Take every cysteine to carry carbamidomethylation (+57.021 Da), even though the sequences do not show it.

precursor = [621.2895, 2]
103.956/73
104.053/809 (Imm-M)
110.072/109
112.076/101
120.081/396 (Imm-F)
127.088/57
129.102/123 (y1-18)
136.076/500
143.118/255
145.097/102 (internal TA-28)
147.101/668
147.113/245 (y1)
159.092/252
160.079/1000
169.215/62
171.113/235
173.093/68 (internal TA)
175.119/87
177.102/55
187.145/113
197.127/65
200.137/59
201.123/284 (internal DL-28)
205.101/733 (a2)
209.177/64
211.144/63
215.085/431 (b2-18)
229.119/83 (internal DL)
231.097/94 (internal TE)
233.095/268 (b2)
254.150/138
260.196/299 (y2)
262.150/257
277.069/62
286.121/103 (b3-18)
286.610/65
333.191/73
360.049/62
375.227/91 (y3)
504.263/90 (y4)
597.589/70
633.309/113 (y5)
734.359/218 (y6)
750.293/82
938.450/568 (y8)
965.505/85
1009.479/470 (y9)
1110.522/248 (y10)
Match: MTAGFTEEDLK (confidence 0.99)
PTMs: none; Chemical formula: C53H84N12O20S; Monoisotopic mass: 1240.5646 Da; Precursor mass error: -0.1 ppm; Bond coverage: 9 of 10; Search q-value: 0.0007; Order not fixed by the main ion series: G4-F5

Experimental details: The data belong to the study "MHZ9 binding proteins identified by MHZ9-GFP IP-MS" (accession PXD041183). The sample was sourced from Oryza sativa. Sample details: material: etiolated seedlings; treatment: ethylene; dose: 10 μL/L; time: 8 h ethylene, 2-day-old seedlings; extract: GFP-Trap immunoprecipitation. Proteins were digested with trypsin. Tandem mass spectra were obtained on Q Exactive.